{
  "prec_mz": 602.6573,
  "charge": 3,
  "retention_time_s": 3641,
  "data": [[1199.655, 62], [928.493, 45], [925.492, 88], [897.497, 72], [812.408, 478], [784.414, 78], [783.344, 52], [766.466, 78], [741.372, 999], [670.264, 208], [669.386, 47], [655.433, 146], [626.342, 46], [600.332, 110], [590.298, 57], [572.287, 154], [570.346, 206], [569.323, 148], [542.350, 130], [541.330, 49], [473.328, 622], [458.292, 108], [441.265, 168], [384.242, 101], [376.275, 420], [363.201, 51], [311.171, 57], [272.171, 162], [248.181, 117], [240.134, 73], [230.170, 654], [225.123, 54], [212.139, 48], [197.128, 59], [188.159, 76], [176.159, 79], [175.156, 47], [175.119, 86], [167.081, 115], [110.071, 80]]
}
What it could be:
  (tmt)-PGGQGDAIQLS(ph)PK(tmt)	0.99
Mods: a TMT 6/10/11-plex tag on the N-terminus, phosphorylation on S11 and a TMT 6/10/11-plex tag on K13 | Matched intensity: 65% | Bonds covered: 9 of 12 | Residues the ladder does not order: P1-G2, Q9-S11
Peaks accounted for:
230.17 intact tag
376.28 y1
384.24 b2
441.27 b3
473.33 y2
541.33 a4
542.35 y3-H3PO4
569.32 b4
626.34 b5
655.43 y4-H3PO4
741.37 b6
784.41 a7
812.41 b7
897.50 a8
925.49 b8

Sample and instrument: Species: Homo sapiens. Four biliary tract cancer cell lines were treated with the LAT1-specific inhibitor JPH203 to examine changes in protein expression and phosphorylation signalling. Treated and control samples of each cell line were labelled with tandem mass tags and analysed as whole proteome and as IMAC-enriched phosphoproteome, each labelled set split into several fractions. Conditions of this sample: strain: KKU-213; material: biliary tract cancer cells; extract: IMAC phosphopeptide enrichment. The sample was digested using trypsin. What were the spectra measured on? Q Exactive.